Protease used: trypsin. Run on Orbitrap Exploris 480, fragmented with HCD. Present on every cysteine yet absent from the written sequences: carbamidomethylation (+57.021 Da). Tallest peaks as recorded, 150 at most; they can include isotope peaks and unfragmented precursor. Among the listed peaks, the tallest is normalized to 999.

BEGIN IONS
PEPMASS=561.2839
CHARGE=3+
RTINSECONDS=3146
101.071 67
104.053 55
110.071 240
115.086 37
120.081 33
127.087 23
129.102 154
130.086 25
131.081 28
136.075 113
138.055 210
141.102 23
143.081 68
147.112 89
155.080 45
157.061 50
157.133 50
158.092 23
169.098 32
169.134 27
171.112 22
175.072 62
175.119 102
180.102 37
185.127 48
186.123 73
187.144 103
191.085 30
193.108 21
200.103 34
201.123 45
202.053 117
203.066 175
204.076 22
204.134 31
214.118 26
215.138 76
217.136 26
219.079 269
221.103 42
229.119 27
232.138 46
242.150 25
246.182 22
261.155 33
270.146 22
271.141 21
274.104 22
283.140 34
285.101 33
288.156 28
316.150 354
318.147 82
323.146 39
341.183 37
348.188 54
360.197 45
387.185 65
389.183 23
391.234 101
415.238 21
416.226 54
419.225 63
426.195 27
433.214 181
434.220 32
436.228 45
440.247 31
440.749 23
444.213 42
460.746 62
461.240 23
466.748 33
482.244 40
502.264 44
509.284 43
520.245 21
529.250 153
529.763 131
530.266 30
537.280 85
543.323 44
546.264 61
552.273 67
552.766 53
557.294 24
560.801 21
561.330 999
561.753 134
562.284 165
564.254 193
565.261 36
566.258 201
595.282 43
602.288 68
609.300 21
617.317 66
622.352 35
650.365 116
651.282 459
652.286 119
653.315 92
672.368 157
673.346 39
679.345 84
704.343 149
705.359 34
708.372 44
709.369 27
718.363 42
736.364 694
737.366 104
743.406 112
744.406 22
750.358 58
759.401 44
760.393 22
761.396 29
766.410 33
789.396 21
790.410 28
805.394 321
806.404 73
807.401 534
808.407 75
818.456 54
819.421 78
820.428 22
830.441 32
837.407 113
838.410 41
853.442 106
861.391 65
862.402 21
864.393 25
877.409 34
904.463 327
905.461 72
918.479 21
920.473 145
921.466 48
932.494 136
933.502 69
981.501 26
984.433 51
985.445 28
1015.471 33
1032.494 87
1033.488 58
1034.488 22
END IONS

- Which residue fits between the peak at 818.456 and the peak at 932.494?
  The step is 114.038; asparagine (N) has residue mass 114.043 and matches it.

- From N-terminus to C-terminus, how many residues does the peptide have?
  Length: 16 residues.

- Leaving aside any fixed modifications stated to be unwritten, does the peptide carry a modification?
  No, there is none to report.

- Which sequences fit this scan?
  ITGQHLPANVSMSNGR
Assignment confidence: 0.99

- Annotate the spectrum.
  175.119 y1, 232.138 y2, 433.214 y4, 564.254 y5, 651.282 y6, 750.358 y7, 864.393 y8, 1032.494 y10, 215.138 b2, 537.280 b5, 650.365 b6, 818.456 b8, 932.494 b9, 466.748 b9++, 158.092 y1-NH3, 1015.471 y10-NH3, 520.245 b5-NH3, 187.144 a2, 509.284 a5, 283.140 internal-PAN, 318.147 internal-VSM, 323.146 internal-GQH, 436.228 internal-GQHL, 101.071 immonium Q, 104.053 immonium M, 110.071 immonium H, 434.220 y4 M+1, 565.261 y5 M+1, 652.286 y6 M+1, 933.502 b9 M+1, 1033.488 y10 M+1, 1034.488 y10 M+2
Likely also present: SDLAGIM[+15.9949]ASNK, 2+, precursor 561.78. Ions: 147.112 y1, 203.066 b2, 261.155 y2, 316.150 b3, 348.188 y3, 387.185 b4, 419.225 y4, 557.294 b6, 566.258 y5, 679.345 y6, 736.364 y7, 807.401 y8, 862.402 b9